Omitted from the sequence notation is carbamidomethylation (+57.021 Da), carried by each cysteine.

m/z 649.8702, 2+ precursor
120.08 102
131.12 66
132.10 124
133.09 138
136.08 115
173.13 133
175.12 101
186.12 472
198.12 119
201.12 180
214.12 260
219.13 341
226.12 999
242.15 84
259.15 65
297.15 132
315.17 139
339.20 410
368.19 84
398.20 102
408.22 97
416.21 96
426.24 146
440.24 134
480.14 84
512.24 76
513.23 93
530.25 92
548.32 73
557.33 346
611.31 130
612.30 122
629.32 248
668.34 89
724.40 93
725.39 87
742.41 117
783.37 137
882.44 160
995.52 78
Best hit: NVTASGVIPQISL (0.99)
Modified residues: none
Molecular formula: C57H99N15O19
Monoisotopic mass: 1297.7242 Da
Precursor error: +1.3 ppm
Intensity explained: 72%
Protein: Propionyl-CoA carboxylase beta chain, mitochondrial (PCCB, P05166)
Residues: 183-195
Organism: Homo sapiens
Specificity: one end was not made by the enzyme
Labelled peaks:
132.10,y1
186.12,a2
198.12,int PQ-CO
201.12,y2-H2O
214.12,b2
219.13,y2
226.12,int PQ
242.15,int QI
297.15,b3-H2O
315.17,b3
339.20,int IPQ
368.19,b4-H2O
426.24,int PQIS
512.24,b6-H2O
513.23,b6-NH3
530.25,b6
557.33,y5
611.31,b7-H2O
612.30,b7-NH3
629.32,b7
724.40,b8-H2O
742.41,b8

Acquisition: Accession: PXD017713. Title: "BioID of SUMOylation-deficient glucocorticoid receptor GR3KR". The sample is from Homo sapiens. Experimental condition: strain: Flp-In 293 T-REx; material: cells; genotype: BirA*-GR3KR SUMOylation-deficient glucocorticoid receptor (K277,293,703R), tetracycline-inducible; treatment: dexamethasone; time: 6 h; extract: Strep-Tactin biotin pull-down. The proteins were cleaved with trypsin. Setup: LTQ Orbitrap Elite, HCD.